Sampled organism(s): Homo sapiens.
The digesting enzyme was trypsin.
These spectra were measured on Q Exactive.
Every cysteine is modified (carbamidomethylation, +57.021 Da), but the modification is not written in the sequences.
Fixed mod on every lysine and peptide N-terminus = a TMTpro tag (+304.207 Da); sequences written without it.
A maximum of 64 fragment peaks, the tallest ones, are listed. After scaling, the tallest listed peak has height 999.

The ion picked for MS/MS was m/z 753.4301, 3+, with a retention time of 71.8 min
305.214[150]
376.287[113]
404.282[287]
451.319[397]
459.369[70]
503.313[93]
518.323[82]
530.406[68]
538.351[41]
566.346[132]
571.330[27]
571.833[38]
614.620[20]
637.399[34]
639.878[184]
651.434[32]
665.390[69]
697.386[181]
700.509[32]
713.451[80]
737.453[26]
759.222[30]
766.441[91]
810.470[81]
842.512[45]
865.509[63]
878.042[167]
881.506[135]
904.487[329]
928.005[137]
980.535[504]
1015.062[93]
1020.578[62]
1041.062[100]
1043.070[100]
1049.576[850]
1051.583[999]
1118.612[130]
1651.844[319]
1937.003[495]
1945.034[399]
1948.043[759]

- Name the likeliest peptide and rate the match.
  VNFTVDQIRAIMDK (prob. 0.99)

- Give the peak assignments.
  980.535 (b(6)); 451.319 (y(1)); 904.487 (b(13)^2+); 404.282 (b(1)); 639.878 (y(8)^2+); 697.386 (y(3)); 305.214 (tag ion); 928.005 (y(13)^2+); 881.506 (y(5)); 566.346 (y(2)); 376.287 (a(1)); 766.441 (b(4)); 518.323 (b(2)); 810.470 (y(4)); 665.390 (b(3)); 865.509 (b(5)); 1020.578 (y(6)-NH3); 637.399 (a(3))

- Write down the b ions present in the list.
  b1, b2, b3, b4, b5, b6 and b13.

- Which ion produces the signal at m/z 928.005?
  At m/z 928.005 the ion is y(13)^2+, which denotes the last 13 residues (NFTVDQIRAIMDK), charge 2+.

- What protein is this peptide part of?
  Elongation factor 2 (EEF2, P13639), residues 2 to 15.